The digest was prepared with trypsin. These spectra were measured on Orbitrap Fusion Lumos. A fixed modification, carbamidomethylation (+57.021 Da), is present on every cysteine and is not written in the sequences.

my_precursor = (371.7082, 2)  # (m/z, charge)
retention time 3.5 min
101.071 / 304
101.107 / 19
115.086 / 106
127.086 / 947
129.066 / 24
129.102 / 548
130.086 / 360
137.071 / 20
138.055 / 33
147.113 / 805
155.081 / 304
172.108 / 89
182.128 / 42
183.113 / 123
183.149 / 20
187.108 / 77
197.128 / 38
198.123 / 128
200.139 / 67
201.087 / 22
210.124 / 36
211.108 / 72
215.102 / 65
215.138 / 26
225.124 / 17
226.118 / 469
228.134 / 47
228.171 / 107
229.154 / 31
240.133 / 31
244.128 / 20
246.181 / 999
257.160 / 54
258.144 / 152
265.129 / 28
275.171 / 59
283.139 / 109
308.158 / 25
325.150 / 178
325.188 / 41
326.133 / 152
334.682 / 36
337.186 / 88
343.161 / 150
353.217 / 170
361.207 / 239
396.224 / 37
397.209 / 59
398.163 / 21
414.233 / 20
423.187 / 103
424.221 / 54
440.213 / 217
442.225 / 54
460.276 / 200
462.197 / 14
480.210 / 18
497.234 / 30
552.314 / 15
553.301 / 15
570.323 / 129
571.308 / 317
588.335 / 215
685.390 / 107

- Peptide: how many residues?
  It has 7 residues.

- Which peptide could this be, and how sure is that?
  GPQVDVK
Probability: 99%

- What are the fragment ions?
  147.113 y(1) | 246.181 y(2) | 361.207 y(3) | 460.276 y(4) | 588.335 y(5) | 685.390 y(6) | 155.081 b(2) | 283.139 b(3) | 497.234 b(5) | 129.102 y(1)-H2O | 130.086 y(1)-NH3 | 228.171 y(2)-H2O | 229.154 y(2)-NH3 | 570.323 y(5)-H2O | 571.308 y(5)-NH3 | 334.682 y(6)-NH3(2+) | 137.071 b(2)-H2O | 265.129 b(3)-H2O | 480.210 b(5)-NH3 | 127.086 a(2) | 187.108 internal VD-CO | 198.123 internal PQ-CO | 200.139 internal QV-CO | 215.102 internal VD | 226.118 internal PQ | 228.134 internal QV | 325.188 internal PQV | 343.161 internal QVD | 440.213 internal PQVD | 101.071 imm(Q) | 101.107 imm(K)

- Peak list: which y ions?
  y1, y2, y3, y4, y5 and y6.

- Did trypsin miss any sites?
  No missed sites.